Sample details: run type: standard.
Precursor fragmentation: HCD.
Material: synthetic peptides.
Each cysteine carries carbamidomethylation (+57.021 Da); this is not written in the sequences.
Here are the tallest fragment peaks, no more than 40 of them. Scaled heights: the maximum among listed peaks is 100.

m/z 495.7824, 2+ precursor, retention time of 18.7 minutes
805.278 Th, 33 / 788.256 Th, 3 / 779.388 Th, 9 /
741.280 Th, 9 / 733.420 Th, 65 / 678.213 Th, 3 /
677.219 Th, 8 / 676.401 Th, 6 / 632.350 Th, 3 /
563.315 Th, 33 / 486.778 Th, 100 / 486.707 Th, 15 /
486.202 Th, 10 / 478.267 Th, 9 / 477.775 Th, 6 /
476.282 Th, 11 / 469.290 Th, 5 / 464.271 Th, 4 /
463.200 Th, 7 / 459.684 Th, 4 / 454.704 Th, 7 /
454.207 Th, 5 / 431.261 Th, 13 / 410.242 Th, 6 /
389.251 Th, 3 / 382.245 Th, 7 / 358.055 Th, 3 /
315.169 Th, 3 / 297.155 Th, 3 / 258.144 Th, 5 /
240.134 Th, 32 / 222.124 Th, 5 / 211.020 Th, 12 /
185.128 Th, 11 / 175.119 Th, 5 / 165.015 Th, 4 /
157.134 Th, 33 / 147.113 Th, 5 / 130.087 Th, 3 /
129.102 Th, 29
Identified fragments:
175.12	y1 +R
389.25	y3 +TI
476.28	y4 +S
563.32	y5 +S
676.40	y6 +L
733.42	y7 +G
431.26	y8²⁺ +K
258.14	b2 +EK
315.17	b3 +G
240.13	b2-H2O
297.16	b3-H2O
410.24	b4-H2O
486.78	precursor-H2O²⁺
Leading candidate: EKGLSSTIR, confident
Molecular formula: C41H75N13O15
Calculated monoisotopic mass: 989.5506 Da
Precursor mass error: -0.3 ppm
Backbone bonds with an ion: 7 of 8
Order not shown by the fragments: T7-I8